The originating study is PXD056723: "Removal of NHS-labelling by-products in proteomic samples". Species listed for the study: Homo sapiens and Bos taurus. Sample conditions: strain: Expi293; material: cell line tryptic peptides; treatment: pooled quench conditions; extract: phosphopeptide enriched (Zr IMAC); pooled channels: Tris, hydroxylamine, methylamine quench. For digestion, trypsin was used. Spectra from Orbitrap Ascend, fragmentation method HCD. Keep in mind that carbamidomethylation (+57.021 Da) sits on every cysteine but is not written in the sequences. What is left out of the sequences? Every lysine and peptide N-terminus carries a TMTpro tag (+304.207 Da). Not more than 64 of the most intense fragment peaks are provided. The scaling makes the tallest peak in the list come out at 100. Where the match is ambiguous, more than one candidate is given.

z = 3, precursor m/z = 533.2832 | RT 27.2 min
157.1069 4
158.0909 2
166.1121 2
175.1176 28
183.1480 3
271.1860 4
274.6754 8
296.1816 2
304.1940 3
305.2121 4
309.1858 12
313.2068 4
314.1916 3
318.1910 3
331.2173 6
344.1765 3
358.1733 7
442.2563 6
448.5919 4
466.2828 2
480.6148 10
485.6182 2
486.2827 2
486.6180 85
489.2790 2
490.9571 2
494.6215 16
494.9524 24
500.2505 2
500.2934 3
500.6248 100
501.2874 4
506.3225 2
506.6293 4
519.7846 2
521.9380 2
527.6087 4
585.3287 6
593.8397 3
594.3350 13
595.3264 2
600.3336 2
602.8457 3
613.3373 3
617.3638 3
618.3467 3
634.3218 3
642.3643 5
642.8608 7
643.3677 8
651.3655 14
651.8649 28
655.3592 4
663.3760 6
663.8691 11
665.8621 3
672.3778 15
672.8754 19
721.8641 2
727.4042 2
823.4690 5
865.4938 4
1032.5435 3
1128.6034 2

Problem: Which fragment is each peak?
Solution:
157.1069  y1-H2O
158.0909  y1-NH3
166.1121  y2++
175.1176  y1
274.6754  b2++
305.2121  intact tag
309.1858  b3-H3PO4++
313.2068  y2-H2O
314.1916  y2-NH3
331.2173  y2
358.1733  b3++
442.2563  y7++
500.6248  prec-H3PO4+++
519.7846  b6++
527.6087  prec-NH3+++
585.3287  b8-H3PO4++
617.3638  b3-H3PO4
634.3218  b8++
655.3592  y5-H2O
663.3760  b9-H3PO4++
865.4938  y7-H2O

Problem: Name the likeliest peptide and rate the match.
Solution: SRS[Phospho]PLLNDRR [95%]